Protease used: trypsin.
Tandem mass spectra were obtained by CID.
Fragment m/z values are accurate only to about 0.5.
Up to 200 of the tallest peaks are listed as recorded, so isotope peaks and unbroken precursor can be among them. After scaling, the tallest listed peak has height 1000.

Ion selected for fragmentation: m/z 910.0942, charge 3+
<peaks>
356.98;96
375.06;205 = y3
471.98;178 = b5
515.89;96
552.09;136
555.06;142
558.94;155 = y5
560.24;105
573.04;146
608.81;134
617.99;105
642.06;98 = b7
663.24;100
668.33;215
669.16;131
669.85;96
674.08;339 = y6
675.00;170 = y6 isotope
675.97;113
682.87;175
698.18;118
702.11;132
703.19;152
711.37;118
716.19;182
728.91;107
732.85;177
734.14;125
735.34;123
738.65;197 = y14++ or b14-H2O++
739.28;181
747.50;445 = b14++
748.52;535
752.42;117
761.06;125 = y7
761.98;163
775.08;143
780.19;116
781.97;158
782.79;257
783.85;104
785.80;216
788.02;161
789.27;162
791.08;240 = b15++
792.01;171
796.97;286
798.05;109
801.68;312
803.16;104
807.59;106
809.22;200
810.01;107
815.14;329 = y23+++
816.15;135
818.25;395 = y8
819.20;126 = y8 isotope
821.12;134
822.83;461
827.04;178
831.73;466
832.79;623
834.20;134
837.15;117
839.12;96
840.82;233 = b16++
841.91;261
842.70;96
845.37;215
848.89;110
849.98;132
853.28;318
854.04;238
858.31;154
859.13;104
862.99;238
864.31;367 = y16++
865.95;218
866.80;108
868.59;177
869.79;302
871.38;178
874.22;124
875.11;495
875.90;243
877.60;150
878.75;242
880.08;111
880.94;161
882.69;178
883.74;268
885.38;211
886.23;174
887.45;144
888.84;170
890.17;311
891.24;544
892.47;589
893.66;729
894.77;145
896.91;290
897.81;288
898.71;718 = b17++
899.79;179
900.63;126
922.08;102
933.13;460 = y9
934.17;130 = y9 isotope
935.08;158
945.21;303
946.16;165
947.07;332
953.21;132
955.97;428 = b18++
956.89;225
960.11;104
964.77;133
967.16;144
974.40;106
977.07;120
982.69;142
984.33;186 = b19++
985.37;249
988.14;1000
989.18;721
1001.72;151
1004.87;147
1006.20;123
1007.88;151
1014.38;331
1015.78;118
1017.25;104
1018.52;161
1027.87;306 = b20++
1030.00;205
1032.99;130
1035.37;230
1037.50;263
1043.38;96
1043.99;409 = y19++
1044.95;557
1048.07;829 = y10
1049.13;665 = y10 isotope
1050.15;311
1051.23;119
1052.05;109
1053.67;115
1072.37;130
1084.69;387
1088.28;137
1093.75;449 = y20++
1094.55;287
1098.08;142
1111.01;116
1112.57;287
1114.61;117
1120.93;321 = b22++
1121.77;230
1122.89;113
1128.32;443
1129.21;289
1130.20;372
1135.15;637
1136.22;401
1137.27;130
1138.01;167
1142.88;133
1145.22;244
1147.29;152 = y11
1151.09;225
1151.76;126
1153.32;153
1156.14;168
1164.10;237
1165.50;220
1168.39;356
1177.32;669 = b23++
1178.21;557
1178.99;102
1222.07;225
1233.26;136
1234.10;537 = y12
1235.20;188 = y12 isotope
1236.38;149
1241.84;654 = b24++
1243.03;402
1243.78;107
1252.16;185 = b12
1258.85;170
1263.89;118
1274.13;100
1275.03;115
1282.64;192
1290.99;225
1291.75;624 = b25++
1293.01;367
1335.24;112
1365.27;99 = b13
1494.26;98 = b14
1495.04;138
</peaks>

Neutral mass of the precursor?
Applying (m/z − 1.00728) × 3 yields 2727.261 Da.

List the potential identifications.
GDLDAAVDMLNHLESVDDGSDALEVK, confident

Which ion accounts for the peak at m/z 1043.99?
The peak at m/z 1043.99 comes from y19++, that is, the last 19 residues (DMLNHLESVDDGSDALEVK), charge 2+.

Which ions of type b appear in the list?
b5, b7, b12, b13, b14, b15, b16, b17, b18, b19, b20, b22, b23, b24 and b25.

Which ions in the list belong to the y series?
y3, y5, y6, y7, y8, y9, y10, y11, y12, y16, y19, y20 and y23.